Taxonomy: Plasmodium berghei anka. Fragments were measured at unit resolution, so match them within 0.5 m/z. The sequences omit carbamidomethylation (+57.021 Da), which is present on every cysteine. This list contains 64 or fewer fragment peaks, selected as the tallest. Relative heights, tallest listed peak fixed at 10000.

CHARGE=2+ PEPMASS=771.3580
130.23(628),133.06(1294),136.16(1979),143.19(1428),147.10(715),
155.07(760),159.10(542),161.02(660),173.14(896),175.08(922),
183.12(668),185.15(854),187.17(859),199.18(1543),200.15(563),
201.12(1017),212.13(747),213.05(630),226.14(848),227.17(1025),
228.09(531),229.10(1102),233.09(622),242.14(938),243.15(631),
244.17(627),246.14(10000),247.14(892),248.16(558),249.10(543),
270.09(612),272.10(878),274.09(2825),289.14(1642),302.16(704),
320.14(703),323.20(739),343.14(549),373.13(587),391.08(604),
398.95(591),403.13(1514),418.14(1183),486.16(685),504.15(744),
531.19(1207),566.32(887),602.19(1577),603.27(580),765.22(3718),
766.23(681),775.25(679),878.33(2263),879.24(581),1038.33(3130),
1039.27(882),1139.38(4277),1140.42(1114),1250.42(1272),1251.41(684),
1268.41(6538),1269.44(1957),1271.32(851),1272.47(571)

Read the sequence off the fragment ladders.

The precursor ion at m/z 771.3580 carries charge 2+, so its neutral mass is 1540.701 Da.

Stepping through the y ions from the C-terminus, beginning from water plus a proton (19.018):
y1 175.08: +156.06 = R
y2 289.14: +114.06 = N
y3 418.14: +129.00 = E
y4 531.19: +113.05 = L/I
y5 602.19: +71.00 = A
y6 765.22: +163.03 = Y
y7 878.33: +113.11 = L/I
y8 1038.33: +160.00 = C(+57.02)
y9 1139.38: +101.05 = T
y10 1268.41: +129.03 = E
Between the last y ion and the whole peptide (MH+): 273.30 = tentatively C(+57.02) + L/I, or S + W, order unknown

Take a proton (1.007) as the start and read the b series from the N-terminus:
b2 274.09: +273.08 = tentatively C(+57.02) + L/I, or S + W, order unknown
b3 403.13: +129.04 = E
b4 504.15: +101.02 = T

The steps fix <gap 273.08>ETCLYALENR, where a mass stands for residues that they leave open. I and L are not distinguished.

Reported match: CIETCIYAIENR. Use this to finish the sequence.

C[Carbamidomethyl]I weighs 273.115, for the gap of 273.08.
Whole peptide: calculated 1540.701 Da, measured 1540.701.

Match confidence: high, 99%
Ion assignments: y1 (175.08); y2 (289.14); y3 (418.14); y4 (531.19); y5 (602.19); y6 (765.22); y7 (878.33); y8 (1038.33); y9 (1139.38); y10 (1268.41); b2 (274.09); b3 (403.13); b4 (504.15); y2-17 (272.10); y10-18 (1250.42); b4-18 (486.16); a1 (133.06); a2 (246.14); Y immonium (136.16); y5 M+1 (603.27); y6 M+1 (766.23); y7 M+1 (879.24); y8 M+1 (1039.27); y9 M+1 (1140.42); y10 M+1 (1269.44)